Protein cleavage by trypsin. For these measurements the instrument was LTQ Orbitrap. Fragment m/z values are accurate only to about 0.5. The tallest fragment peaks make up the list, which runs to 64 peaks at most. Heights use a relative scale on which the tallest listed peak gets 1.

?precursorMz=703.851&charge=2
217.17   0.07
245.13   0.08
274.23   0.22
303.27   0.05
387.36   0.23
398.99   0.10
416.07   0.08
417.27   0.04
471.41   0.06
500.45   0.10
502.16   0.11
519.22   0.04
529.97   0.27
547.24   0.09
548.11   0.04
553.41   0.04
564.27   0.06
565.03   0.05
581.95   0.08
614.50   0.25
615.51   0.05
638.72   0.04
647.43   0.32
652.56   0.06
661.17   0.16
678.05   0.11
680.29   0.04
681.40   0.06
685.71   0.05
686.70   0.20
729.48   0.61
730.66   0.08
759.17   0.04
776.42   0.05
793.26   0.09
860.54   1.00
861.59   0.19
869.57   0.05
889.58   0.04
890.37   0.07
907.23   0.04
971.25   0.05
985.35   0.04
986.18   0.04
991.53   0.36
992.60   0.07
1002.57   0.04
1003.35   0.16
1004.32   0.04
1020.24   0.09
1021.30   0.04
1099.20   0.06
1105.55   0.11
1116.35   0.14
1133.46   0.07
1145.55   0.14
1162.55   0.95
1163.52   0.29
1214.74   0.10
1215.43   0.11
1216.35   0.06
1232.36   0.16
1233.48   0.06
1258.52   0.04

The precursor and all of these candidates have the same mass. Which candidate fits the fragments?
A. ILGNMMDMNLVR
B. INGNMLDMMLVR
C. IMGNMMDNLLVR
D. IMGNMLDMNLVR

It is C, IMGNMMDNLLVR.

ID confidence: almost certain, 99%
Assignments: 217.17 -> a2, 245.13 -> b2, 274.23 -> y2 or a3, 387.36 -> y3, 416.07 -> b4, 500.45 -> y4, 519.22 -> a5, 547.24 -> b5, 548.11 -> b5 isotope, 553.41 -> y9++, 581.95 -> y10++, 614.50 -> y5, 615.51 -> y5 isotope, 647.43 -> y11++, 661.17 -> b6-NH3, 729.48 -> y6, 730.66 -> y6 isotope, 776.42 -> b7-NH3, 793.26 -> b7, 860.54 -> y7, 861.59 -> y7 isotope, 890.37 -> b8-NH3, 907.23 -> b8, 991.53 -> y8, 992.60 -> y8 isotope, 1002.57 -> b9-H2O, 1003.35 -> b9-NH3, 1004.32 -> b9-NH3 isotope, 1020.24 -> b9, 1021.30 -> b9 isotope, 1105.55 -> y9, 1133.46 -> b10, 1145.55 -> y10-NH3, 1162.55 -> y10, 1163.52 -> y10 isotope, 1214.74 -> b11-H2O, 1232.36 -> b11, 1233.48 -> b11 isotope